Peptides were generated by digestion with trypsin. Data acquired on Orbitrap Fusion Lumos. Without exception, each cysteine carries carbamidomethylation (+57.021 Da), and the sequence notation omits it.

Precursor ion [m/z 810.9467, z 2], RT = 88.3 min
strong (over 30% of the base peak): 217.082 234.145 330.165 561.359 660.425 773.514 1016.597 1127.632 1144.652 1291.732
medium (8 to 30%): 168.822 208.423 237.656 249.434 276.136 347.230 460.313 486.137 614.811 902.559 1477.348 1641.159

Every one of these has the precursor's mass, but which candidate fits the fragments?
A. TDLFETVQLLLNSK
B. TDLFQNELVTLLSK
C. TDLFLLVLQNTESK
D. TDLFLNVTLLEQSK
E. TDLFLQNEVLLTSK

Choose B, TDLFQNELVTLLSK. Matched b and y fragment ions: 5 for A, 12 for B, 5 for C, 5 for D and 7 for E.

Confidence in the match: very strong, 99%
Peaks accounted for: 234.145 y2+ | 347.230 y3+ | 460.313 y4+ | 561.359 y5+ | 660.425 y6+ | 773.514 y7+ | 902.559 y8+ | 1016.597 y9+ | 1144.652 y10+ | 1291.732 y11+ | 217.082 b2+ | 330.165 b3+ | 1127.632 y10-NH3+ | 276.136 internal FQ